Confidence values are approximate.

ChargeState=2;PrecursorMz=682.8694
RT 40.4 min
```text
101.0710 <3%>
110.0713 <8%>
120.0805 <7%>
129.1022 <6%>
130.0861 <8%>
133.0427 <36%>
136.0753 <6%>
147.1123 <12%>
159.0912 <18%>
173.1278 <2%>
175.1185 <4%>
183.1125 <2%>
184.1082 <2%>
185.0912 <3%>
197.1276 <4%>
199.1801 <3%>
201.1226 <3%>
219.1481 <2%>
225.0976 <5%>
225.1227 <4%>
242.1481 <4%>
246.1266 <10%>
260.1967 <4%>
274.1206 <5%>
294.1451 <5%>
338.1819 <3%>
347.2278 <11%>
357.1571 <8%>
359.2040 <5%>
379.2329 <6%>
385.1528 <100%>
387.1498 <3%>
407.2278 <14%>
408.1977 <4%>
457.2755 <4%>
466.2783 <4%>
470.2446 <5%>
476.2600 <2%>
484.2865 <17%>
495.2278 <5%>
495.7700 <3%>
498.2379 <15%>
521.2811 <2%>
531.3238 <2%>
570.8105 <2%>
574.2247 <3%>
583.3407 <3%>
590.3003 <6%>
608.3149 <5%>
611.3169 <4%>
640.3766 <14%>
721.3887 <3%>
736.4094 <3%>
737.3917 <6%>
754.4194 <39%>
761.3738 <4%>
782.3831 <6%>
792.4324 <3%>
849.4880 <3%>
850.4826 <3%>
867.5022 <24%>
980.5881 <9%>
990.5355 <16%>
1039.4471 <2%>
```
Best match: (pyro)-QLC(cam)LINGVHSIK
Confidence: near certain
Formula: C60H101N17O17S | Bond coverage: 10 of 11 | Species: Homo sapiens | Order not fixed by the main ion series: Q1-L2
Marked peaks:
ion	m/z
immonium Q	101.0710
immonium H	110.0713
y1-18	129.1022
y1-17	130.0861
immonium C(cam)	133.0427
y1	147.1123
int. SI-28	173.1278
int. SI-18	183.1125
a2	197.1276
int. SI	201.1226
int. HS	225.0976
b2	225.1227
int. LC(cam)-28	246.1266
y2	260.1967
int. LC(cam)	274.1206
int. HSI	338.1819
y3	347.2278
a3	357.1571
b3	385.1528
int. NGVH	408.1977
y4-18	466.2783
a4	470.2446
y4	484.2865
b4	498.2379
y10^2+	570.8105
b5	611.3169
y6	640.3766
y7-18	736.4094
y7-17	737.3917
y7	754.4194
b7	782.3831
y8-18	849.4880
y8-17	850.4826
y8	867.5022
y9	980.5881

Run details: organism=Homo sapiens. Method used for fragmentation: HCD.